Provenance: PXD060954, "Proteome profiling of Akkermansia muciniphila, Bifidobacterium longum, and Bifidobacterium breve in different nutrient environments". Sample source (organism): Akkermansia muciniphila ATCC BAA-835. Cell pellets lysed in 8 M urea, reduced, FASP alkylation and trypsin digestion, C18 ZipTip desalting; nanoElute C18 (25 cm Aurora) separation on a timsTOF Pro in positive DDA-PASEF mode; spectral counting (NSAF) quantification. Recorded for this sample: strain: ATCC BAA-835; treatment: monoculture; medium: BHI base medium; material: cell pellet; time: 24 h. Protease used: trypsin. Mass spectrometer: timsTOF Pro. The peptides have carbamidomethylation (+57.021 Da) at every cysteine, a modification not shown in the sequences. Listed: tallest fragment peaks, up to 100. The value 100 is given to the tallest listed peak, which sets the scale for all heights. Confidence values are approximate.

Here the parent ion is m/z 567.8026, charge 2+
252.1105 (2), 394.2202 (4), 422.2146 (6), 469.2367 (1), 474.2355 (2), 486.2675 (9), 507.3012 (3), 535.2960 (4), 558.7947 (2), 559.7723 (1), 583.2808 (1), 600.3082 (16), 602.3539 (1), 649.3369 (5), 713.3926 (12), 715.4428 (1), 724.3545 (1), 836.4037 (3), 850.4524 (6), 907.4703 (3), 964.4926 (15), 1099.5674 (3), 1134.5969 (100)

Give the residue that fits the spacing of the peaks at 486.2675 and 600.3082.
The gap is 114.0407, which matches asparagine (N), residue mass 114.0429.

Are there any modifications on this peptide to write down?
The answer is no.

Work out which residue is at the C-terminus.
Arginine (R).

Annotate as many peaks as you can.
internal GGH	252.1105
a5	394.2202
b5	422.2146
y4-NH3	469.2367
y9-NH3^2+	474.2355
y4	486.2675
a6	507.3012
b6	535.2960
parent-H2O^2+	558.7947
y5-NH3	583.2808
y5	600.3082
b7	649.3369
y6	713.3926
y7	850.4524
y8	907.4703
y9	964.4926
parent	1134.5969

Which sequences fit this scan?
GIGGHINPVDR (prob. 99%)

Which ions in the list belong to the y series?
y4, y5, y6, y7, y8 and y9.

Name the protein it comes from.
Phosphoesterase (Amuc_2046, B2UP85), residues 93 to 103.